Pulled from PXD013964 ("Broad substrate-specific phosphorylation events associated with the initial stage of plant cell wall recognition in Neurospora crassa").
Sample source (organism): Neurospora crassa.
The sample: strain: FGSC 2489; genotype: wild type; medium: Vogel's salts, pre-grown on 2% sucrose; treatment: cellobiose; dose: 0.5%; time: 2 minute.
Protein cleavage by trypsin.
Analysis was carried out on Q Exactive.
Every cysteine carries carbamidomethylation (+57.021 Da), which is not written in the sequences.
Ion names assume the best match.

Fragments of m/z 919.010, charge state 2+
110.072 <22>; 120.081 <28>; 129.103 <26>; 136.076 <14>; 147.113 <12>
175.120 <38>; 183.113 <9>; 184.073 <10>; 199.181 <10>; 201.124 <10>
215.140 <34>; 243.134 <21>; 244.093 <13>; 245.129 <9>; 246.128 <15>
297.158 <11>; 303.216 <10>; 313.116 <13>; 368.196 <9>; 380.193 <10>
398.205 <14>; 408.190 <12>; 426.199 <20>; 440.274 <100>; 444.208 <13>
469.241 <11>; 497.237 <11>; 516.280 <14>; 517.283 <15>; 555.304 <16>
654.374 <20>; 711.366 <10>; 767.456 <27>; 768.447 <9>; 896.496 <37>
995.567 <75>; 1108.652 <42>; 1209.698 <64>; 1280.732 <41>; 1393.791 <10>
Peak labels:
imm H 110.072
y1 175.120
int. SL-H2O 183.113
int. SL 201.124
a2 215.140
b2 243.134
int. EGG 244.093
y2 303.216
b5-H2O 426.199
y3 440.274
b5 444.208
y4 555.304
y5 654.374
b8-H2O 711.366
y6 767.456
y7 896.496
y8 995.567
y9 1108.652
y10 1209.698
y11 1280.732
Peptide call: LEGGSLATIVEIVDHKR (0.99)
Monoisotopic mass: 1836.0105 Da
Explained intensity: 70%
Protein: Ribosomal protein L14 (NCU00634, Q7SI18)
Species: Neurospora crassa
Order not fixed by the main ion series: L1-E2, G3-S5